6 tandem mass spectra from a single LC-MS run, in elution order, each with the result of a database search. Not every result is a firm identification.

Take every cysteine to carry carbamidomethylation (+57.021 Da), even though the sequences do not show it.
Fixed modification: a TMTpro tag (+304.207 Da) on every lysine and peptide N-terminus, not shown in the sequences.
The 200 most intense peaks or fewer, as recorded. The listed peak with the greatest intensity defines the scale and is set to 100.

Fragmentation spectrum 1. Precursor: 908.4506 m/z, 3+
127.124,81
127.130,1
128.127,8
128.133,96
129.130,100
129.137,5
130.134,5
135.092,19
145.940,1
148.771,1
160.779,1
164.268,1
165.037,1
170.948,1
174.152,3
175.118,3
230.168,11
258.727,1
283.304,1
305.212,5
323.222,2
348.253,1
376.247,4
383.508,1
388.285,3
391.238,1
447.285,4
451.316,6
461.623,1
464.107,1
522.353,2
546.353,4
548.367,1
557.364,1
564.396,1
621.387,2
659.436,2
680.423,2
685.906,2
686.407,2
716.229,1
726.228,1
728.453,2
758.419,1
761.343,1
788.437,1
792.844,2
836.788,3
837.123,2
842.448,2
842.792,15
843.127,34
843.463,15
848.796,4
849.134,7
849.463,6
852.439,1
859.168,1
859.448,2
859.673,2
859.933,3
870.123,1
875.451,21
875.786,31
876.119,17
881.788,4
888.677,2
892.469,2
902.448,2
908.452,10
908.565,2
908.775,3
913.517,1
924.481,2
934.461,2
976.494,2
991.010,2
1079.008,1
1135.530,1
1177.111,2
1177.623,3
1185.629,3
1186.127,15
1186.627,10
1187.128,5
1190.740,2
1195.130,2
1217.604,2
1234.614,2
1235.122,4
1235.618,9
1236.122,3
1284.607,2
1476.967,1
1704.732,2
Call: no confident match

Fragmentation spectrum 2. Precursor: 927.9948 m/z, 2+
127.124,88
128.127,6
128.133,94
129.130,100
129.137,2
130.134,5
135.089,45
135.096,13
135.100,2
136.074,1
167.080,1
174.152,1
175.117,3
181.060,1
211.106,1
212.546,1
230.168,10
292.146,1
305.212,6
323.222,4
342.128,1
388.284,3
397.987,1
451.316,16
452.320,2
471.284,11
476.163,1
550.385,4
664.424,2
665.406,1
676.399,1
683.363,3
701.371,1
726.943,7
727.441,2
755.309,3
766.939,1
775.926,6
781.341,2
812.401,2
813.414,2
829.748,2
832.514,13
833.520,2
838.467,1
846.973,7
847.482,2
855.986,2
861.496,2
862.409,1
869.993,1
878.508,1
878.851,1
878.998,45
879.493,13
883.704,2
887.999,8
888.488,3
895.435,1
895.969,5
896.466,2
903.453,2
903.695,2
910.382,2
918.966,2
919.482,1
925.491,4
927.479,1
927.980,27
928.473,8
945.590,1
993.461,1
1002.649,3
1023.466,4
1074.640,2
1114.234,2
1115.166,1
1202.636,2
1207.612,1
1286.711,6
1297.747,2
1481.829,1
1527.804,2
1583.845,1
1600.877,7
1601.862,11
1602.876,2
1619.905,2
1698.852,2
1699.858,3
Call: none found

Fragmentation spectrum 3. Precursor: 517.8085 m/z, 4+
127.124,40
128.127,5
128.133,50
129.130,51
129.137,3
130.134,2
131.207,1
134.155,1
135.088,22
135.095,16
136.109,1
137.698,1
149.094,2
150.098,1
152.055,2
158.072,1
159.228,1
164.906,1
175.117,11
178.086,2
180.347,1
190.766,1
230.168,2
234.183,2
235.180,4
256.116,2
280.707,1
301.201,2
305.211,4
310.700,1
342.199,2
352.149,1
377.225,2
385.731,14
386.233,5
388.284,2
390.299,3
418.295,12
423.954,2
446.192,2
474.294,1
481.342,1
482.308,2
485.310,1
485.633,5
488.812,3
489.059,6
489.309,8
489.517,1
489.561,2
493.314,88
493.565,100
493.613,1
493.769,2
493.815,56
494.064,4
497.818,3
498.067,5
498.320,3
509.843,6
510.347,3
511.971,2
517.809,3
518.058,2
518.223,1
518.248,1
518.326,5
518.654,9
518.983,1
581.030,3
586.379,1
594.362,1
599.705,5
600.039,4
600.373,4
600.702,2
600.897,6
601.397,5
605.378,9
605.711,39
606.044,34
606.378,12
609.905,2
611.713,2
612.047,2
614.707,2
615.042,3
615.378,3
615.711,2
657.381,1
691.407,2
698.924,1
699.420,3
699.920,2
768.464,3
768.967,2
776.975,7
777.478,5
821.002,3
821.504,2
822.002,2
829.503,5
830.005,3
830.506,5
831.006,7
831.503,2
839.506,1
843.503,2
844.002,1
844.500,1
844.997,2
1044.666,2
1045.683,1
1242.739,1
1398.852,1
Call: IPAKLS(ph)PTQLRR (about even)
Explained peaks:
y1	175.12
y6^2	385.73
b1	418.30
b3	586.38
b4^2	509.84
y11-H3PO4^2	776.98
b6-H3PO4^2	600.90
a1	390.30
parent-H3PO4^4	493.31
parent^4	517.81
internal-PAK	601.40
whole tag	305.21
reporter ion	127.12
reporter ion	128.13
reporter ion	128.13
reporter ion	129.13
reporter ion	129.14
reporter ion	130.13
reporter ion	134.16
y6^2 iso1	386.23
parent-H3PO4^4 iso1	493.57
parent-H3PO4^4 iso2	493.82
parent-H3PO4^4 iso3	494.06
b4^2 iso1	510.35
parent^4 iso1	518.06
y11-H3PO4^2 iso1	777.48

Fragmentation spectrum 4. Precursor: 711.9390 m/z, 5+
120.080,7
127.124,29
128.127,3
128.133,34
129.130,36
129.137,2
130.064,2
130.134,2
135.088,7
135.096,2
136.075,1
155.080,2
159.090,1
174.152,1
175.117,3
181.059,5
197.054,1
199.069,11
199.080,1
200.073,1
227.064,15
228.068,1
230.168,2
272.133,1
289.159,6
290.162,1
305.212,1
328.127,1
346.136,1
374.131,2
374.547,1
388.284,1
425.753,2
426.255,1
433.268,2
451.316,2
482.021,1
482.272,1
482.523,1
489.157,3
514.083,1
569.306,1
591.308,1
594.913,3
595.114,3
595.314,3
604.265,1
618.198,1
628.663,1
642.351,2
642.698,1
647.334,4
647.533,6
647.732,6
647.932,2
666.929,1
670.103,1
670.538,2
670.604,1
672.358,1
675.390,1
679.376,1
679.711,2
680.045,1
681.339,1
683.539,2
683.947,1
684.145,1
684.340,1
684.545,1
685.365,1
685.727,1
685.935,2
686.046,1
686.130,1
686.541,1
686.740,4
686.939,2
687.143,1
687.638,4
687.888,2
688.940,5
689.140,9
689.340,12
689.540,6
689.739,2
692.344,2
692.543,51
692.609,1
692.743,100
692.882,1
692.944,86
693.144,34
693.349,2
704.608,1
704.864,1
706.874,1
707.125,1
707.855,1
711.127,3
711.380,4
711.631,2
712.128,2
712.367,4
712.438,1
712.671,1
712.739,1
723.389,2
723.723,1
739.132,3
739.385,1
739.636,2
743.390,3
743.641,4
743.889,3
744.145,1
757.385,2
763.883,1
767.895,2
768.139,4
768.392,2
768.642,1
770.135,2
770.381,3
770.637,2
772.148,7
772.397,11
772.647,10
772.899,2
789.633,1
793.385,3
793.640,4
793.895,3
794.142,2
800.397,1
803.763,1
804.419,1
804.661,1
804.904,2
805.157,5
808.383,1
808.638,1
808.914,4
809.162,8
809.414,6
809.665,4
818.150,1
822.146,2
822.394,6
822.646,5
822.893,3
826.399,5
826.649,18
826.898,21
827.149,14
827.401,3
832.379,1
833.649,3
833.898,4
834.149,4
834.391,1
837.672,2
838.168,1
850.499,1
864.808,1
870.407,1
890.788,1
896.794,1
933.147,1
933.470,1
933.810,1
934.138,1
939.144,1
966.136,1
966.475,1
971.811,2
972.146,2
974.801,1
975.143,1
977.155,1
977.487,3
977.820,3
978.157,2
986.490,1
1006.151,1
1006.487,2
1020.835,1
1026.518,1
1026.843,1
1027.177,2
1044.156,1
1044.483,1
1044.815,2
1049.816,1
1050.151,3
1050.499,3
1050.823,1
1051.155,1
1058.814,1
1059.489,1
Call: no confident match

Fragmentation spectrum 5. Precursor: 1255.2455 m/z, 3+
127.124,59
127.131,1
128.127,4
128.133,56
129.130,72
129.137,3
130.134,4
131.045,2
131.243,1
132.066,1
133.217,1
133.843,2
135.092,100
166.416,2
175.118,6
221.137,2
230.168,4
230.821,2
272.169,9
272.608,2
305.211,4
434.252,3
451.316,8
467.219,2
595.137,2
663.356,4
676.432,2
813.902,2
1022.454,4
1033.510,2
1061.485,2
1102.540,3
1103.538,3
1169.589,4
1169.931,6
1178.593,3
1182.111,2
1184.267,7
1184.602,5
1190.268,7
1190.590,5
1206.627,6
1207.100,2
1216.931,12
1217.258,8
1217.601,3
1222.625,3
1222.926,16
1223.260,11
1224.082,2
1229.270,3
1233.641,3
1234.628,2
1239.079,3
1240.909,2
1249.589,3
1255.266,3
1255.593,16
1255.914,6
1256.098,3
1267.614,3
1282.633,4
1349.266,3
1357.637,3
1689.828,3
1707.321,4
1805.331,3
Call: ETQPWSS(ph)PKGSEGYLAATYPTVGQTS(ph)PR (more likely than not); or ETQPWSS(ph)PKGSEGYLAATYPT(ph)VGQTSPR (less likely)
These differ only in where the modification sits.
Explained peaks under the best match:
y1	175.12
y2	272.17
y9	1022.45
y21^2	1282.63
b1	434.25
b3	663.36
b6	1033.51
y21-H3PO4^2	1233.64
b7-H3PO4	1102.54
parent-NH3^3	1249.59
whole tag	305.21
reporter ion	127.12
reporter ion	127.13
reporter ion	128.13
reporter ion	128.13
reporter ion	129.13
reporter ion	129.14
reporter ion	130.13
b7-H3PO4 iso1	1103.54

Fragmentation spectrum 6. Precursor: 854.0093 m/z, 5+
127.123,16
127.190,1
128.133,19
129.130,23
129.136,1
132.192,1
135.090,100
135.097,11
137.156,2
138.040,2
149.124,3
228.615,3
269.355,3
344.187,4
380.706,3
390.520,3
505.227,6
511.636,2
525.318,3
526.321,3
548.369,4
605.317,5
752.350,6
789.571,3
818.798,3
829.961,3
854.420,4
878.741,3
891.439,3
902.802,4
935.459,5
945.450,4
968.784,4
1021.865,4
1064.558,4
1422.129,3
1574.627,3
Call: not identified

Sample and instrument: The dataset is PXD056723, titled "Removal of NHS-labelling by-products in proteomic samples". Organisms in this study: Homo sapiens and Bos taurus. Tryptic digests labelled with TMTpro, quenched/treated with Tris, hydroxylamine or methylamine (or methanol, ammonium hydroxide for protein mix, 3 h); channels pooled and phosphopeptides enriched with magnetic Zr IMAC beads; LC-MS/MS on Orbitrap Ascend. The sample: strain: Expi293; material: cell line tryptic peptides; treatment: pooled quench conditions; extract: phosphopeptide enriched (Zr IMAC); pooled channels: Tris, hydroxylamine, methylamine quench. Digestion was done with trypsin. Instrument: Orbitrap Ascend, HCD.